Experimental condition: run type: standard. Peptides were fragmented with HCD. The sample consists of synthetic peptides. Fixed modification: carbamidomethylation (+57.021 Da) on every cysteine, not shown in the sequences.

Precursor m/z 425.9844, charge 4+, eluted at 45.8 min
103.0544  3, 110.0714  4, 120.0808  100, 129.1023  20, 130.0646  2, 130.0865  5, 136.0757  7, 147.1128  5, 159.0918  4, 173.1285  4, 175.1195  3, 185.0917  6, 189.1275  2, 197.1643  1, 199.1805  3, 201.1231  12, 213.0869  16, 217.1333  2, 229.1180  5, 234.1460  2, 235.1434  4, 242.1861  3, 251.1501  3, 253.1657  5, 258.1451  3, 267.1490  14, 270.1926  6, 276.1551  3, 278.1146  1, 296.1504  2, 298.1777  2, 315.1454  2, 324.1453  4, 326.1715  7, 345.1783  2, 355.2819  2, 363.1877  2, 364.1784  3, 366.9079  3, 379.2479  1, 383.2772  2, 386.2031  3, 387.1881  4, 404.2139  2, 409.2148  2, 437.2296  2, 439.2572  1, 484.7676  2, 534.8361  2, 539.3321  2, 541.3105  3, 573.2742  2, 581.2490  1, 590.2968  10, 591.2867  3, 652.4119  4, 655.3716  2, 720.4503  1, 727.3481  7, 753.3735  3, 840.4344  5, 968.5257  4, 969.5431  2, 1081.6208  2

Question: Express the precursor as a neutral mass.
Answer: Applying (m/z − 1.00728) × 4 yields 1699.908 Da.

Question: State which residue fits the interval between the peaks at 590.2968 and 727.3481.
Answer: Between the peaks lies a gap of 137.0513, matching histidine (H), for which the residue mass is 137.0589.

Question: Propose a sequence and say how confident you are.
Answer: FFPDIIKIHWQEK
Reliability: very high, 99%

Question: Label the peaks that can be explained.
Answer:
120.0808 F immonium
129.1023 y(1)-H2O
213.0869 internal-PD
267.1490 a(2)
201.1231 internal-DI-CO
590.2968 y(4)
727.3481 y(5)
326.1715 internal-PDI
185.0917 internal-PD-CO
147.1128 y(1)
840.4344 y(6)
130.0865 y(1)-NH3
229.1180 internal-DI
324.1453 internal-HW
387.1881 y(3)-NH3
110.0714 H immonium
968.5257 y(7)
159.0918 W immonium
258.1451 y(2)-H2O
251.1501 internal-IH
386.2031 y(3)-H2O
541.3105 y(8)++
276.1551 y(2)
242.1861 internal-IK
364.1784 y(5)++
484.7676 y(7)++
315.1454 internal-WQ
404.2139 y(3)
655.3716 y(10)++
1081.6208 y(8)
437.2296 internal-IHW
296.1504 internal-HW-CO
573.2742 y(4)-NH3
439.2572 internal-PDII
581.2490 internal-HWQE
379.2479 internal-KIH